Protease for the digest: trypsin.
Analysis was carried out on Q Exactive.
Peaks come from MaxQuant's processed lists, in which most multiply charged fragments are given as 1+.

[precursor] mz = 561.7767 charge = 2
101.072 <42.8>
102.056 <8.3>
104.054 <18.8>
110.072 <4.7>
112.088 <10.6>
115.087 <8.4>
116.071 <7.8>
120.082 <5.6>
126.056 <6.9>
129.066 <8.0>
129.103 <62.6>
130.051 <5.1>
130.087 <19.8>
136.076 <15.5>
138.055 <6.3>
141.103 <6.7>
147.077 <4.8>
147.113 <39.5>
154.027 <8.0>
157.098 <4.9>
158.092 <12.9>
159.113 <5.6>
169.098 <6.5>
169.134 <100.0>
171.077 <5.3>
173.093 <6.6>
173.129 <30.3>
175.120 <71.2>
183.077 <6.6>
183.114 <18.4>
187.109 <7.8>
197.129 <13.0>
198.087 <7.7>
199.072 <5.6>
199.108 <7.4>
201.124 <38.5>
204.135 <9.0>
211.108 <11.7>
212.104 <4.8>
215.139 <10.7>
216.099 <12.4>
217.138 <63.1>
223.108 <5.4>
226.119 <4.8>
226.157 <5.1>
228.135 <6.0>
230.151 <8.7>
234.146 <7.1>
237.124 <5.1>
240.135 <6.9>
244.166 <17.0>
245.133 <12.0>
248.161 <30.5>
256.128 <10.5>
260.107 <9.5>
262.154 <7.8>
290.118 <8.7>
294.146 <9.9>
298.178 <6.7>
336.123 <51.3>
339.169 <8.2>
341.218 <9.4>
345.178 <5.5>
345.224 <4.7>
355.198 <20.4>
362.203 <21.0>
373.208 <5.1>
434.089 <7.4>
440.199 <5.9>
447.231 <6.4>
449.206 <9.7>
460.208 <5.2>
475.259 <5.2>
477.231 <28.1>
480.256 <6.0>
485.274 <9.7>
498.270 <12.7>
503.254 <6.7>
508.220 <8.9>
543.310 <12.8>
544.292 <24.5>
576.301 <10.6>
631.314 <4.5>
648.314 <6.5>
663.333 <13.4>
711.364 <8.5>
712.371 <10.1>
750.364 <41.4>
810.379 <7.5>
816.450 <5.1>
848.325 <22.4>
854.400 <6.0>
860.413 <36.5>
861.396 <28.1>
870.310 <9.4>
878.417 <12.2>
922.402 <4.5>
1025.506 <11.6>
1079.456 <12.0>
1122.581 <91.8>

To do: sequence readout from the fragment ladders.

Neutral mass 1121.539 Da (precursor m/z 561.7767, 2+).

y series, C-terminal residue first, counted from water plus a proton (19.018):
y1 147.113: +128.095 = K
y2 248.161: +101.048 = T
y3 362.203: +114.042 = N
y4 477.231: +115.028 = D
y5 576.301: +99.070 = V
y6 663.333: +87.032 = S
y7 750.364: +87.031 = S
y8 878.417: +128.053 = Q
MH+ exceeds the last y ion by 244.13, corresponding to a gap consistent with F + P, or L/I + M

Putting the steps together: (244.13 Da)QSSVDNTK. This is not a full sequence.

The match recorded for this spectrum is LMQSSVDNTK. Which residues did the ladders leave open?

Gap 244.13 -> LM (244.125)
The peptide's calculated mass is 1121.539 Da.

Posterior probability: 0.99
Ion assignments: 101.072 (imm Q), 104.054 (imm M), 129.103 (y1-H2O), 130.087 (y1-NH3), 147.113 (y1), 217.138 (a2), 230.151 (y2-H2O), 245.133 (b2), 248.161 (y2), 345.178 (y3-NH3), 362.203 (y3), 460.208 (y4-NH3), 477.231 (y4), 576.301 (y5), 663.333 (y6), 750.364 (y7), 860.413 (y8-H2O), 861.396 (y8-NH3), 878.417 (y8)